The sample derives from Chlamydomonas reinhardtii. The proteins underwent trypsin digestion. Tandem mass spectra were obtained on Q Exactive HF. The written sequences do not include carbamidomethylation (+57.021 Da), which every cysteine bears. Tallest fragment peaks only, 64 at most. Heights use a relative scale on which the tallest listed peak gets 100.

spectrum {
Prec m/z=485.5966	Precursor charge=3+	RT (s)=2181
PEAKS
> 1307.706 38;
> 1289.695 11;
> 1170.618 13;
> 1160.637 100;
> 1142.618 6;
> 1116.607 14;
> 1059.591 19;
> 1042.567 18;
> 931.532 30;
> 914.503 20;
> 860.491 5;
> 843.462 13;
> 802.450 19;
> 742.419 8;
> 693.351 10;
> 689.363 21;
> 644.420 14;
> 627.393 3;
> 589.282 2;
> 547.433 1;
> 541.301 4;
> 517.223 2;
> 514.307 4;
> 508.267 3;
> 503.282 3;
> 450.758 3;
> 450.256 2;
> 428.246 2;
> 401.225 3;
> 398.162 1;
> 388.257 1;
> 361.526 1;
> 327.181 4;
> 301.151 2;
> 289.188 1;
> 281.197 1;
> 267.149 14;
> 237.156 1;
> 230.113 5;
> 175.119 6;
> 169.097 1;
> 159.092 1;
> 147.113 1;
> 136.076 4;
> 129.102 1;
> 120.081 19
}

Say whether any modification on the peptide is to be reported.
No, nothing to report.

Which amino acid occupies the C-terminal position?
Arginine, i.e. R.

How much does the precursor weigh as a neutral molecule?
1453.768 Da, which is the difference m/z − 1.00728 multiplied by 3.

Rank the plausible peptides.
FFTQATDIISRR (prob. 0.99)

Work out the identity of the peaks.
1160.637	y10
1307.706	y11
931.532	y8
914.503	y8-NH3
1059.591	y9
120.081	immonium F
1042.567	y9-NH3
267.149	a2
644.420	y5
843.462	y7-NH3
1289.695	y11-H2O
742.419	y6-NH3
175.119	y1
1142.618	y10-H2O
230.113	int. TQ
860.491	y7
514.307	y4-NH3
627.393	y5-NH3
401.225	y3-NH3
301.151	int. TQA

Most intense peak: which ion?
At m/z 1160.637 the ion is y10, which denotes the last 10 residues (TQATDIISRR), charge 1+.

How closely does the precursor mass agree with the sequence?
The error is +0.1 ppm relative to the theoretical m/z of 485.5965.

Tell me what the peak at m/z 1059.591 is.
It is y9 at m/z 1059.591: the last 9 residues (QATDIISRR), charge 1+.

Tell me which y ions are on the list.
y1, y5, y7, y8, y9, y10 and y11.